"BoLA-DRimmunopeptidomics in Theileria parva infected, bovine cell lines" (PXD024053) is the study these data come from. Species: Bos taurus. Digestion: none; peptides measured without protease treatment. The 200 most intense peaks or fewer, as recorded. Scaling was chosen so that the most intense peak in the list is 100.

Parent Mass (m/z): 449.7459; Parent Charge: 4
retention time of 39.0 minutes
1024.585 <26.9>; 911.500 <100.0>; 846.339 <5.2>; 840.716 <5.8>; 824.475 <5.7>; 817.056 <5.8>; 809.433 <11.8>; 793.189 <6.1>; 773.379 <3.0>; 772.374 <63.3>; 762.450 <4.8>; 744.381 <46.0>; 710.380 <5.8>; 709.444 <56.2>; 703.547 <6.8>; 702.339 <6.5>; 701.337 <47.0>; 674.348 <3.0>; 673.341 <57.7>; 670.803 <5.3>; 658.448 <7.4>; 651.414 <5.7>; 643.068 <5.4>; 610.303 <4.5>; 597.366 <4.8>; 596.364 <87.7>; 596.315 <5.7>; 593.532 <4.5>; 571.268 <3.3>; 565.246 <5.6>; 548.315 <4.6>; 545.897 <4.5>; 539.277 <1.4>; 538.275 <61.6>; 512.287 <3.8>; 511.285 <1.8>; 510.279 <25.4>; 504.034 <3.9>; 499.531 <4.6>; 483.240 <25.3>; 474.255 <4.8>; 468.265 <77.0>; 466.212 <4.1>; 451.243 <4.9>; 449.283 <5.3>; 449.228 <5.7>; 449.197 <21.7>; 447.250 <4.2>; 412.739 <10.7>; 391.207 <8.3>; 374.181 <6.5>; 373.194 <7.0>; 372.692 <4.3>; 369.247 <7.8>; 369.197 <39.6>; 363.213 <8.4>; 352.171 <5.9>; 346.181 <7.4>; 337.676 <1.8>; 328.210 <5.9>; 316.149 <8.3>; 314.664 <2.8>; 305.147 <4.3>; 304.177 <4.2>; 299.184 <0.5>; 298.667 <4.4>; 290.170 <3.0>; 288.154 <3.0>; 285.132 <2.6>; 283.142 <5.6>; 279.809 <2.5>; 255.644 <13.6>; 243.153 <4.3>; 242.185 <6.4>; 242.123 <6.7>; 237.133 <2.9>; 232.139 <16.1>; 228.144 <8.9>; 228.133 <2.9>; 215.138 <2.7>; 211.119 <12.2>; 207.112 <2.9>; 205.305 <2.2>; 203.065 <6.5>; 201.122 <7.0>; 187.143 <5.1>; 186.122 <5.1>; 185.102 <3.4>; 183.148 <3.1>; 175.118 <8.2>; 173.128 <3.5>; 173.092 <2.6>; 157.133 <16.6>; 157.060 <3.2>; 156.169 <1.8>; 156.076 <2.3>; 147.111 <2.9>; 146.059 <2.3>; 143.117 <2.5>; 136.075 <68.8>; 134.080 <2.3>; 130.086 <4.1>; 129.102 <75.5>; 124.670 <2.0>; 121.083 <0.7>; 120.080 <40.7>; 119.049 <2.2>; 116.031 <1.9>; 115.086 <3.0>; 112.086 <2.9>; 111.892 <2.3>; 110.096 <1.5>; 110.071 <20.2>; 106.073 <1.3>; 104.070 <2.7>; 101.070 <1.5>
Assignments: 911.500 is y8; 596.364 is y5; 468.265 is y4; 136.075 is imm Y; 772.374 is b6; 538.275 is b4; 673.341 is a5; 709.444 is y6; 701.337 is b5; 744.381 is a6; 120.080 is imm F; 369.197 is y3; 1024.585 is y9; 510.279 is a4; 110.071 is imm H; 232.139 is y2; 211.119 is b2-17; 412.739 is y7^2; 228.144 is b2; 363.213 is a3; 316.149 is int(ISD); 391.207 is b3; 175.118 is y1; 201.122 is int(IS); 373.194 is b3-18; 203.065 is int(SD); 702.339 is b5 M+1; 374.181 is b3-17; 242.185 is int(IK); 352.171 is y3-17; 824.475 is y7; 597.366 is y5 M+1; 548.315 is y10^2; 447.250 is y8-18^2; 173.128 is int(IS-28); 185.102 is y3^2; 674.348 is a5 M+1; 773.379 is b6 M+1; 290.170 is y5-17^2; 112.086 is imm R-17; 237.133 is int(VH); 511.285 is a4 M+1; 539.277 is b4 M+1; 121.083 is imm F M+1
Candidate: ARYFYAISDIKVHGR - very high
Calculated mass: 1794.9529 Da; Precursor mass error: +0.9 ppm; Bonds covered: 13 of 14; Taxon: Bos taurus; Observed mass: 1794.954 Da; Order not shown by the fragments: A1-R2